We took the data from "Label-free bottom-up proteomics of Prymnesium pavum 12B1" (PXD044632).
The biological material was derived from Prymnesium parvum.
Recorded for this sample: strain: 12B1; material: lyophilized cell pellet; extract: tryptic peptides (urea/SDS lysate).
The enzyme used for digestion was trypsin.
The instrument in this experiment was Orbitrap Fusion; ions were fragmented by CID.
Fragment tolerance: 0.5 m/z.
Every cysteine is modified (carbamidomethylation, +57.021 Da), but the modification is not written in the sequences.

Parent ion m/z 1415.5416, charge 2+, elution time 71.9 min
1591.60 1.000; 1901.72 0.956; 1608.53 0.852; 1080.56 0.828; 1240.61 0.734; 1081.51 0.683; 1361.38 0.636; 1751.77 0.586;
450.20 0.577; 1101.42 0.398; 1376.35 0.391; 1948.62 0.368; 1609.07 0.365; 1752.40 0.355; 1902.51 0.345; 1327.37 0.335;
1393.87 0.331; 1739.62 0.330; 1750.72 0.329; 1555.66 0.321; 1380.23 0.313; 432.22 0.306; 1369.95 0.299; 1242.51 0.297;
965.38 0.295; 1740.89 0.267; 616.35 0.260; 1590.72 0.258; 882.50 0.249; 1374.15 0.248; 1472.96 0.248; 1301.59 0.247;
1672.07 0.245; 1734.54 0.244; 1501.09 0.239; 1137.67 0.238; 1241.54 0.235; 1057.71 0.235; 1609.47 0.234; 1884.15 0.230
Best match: [Gln->pyro-Glu]-QGECTASPDYMHTECPTSCGLCSAK
Reliability: fairly confident, 90%
Modifications: cyclisation to pyroglutamate on the N-terminus; Molecular formula: C112H172N32O44S5; Calculated mass: 2829.0809 Da; Precursor mass error: -4.3 ppm; Matched intensity: 35%; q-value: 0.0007; Precursor neutral mass: 2829.069 Da
Annotated peaks:
- y16, 1901.72
- y10, 1080.56
- y11, 1240.61
- y10 isotope, 1081.51
- y19(2+), 1101.42
- b17, 1948.62
- b15, 1750.72
- y9-18, 965.38
- b14, 1590.72
- y8, 882.50
- y11 isotope, 1241.54
- y18(2+), 1057.71